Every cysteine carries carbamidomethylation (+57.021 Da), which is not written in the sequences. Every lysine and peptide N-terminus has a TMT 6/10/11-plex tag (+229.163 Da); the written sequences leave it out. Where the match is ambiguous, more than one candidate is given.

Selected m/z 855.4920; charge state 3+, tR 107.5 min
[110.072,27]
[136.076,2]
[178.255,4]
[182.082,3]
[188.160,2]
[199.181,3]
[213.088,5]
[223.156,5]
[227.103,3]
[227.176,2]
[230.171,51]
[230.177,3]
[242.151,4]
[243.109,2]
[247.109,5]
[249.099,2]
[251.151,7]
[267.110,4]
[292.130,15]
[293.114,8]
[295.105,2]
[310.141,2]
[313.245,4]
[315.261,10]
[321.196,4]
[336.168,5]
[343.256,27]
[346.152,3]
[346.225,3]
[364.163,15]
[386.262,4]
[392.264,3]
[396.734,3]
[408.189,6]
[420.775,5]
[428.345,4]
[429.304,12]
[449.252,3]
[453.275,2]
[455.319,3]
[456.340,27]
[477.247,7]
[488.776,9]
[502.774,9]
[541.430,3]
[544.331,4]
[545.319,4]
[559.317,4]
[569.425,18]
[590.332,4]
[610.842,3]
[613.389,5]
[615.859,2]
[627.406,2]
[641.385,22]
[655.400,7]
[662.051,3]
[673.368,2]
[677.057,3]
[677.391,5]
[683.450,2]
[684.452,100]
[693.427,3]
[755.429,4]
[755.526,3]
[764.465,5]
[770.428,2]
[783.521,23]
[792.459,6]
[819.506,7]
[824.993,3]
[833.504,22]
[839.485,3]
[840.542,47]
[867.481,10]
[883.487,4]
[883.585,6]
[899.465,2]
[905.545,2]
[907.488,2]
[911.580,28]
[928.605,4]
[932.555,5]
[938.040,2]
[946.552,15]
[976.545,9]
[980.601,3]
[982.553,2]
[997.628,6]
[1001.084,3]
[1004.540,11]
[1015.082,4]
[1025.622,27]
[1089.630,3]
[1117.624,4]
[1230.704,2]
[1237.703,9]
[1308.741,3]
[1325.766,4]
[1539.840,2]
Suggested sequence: LLLDVGANPDAKPEHLLQY
Assignment confidence: 0.99
PTMs: only the fixed ones | Elemental formula: C112[13C]8H192N26[15N]2O33 | Matched intensity: 77% | Measured neutral mass: 2563.454 Da
Peak identities: 110.072 H immonium, 136.076 Y immonium, 182.082 y1, 199.181 internal-LL-CO, 213.088 internal-PD, 223.156 internal-HL-CO, 227.103 internal-PE, 227.176 internal-LL, 230.171 cleaved tag, 242.151 internal-LQ, 243.109 internal-GAN, 249.099 internal-EH-H2O, 251.151 internal-HL, 267.110 internal-EH, 292.130 y2-H2O, 293.114 y2-NH3, 310.141 y2, 315.261 a1, 343.256 b1, 346.152 internal-PEH-H2O, 364.163 internal-PEH, 428.345 a2, 429.304 internal-AK, 455.319 internal-KP, 456.340 b2, 477.247 internal-PEHL, 541.430 a3, 544.331 internal-DAK, 569.425 b3, 590.332 internal-PEHLL, 641.385 internal-PDAK, 655.400 internal-AKPE, 673.368 y5, 684.452 b4, 755.526 a5, 770.428 y11++, 783.521 b5, 824.993 b12-NH3++, 833.504 b12++, 840.542 b6, 867.481 internal-PDAKPE, 883.585 a7, 899.465 y7, 911.580 b7, 938.040 b14-NH3++, 946.552 b14++, 997.628 a8, 1015.082 b15++, 1025.622 b8, 1237.703 b10, 1308.741 b11, 1539.840 y11

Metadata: Taxon: Desulfitobacterium hafniense DCB-2. Cell pellets sonicated, SDS-solubilised, FASP digestion with Lys-C/trypsin, TMT10plex labelling, pooled, OFF-Gel fractionation into 12 fractions; nano RP C18 LC on Orbitrap Fusion Lumos, top-speed DDA with HCD. Experimental condition: strain: DCB-2; material: cells; extract: OFF-Gel peptide fraction; fraction: 02. Protease used: trypsin. The instrument in this experiment was Orbitrap Fusion Lumos; ions were fragmented by HCD.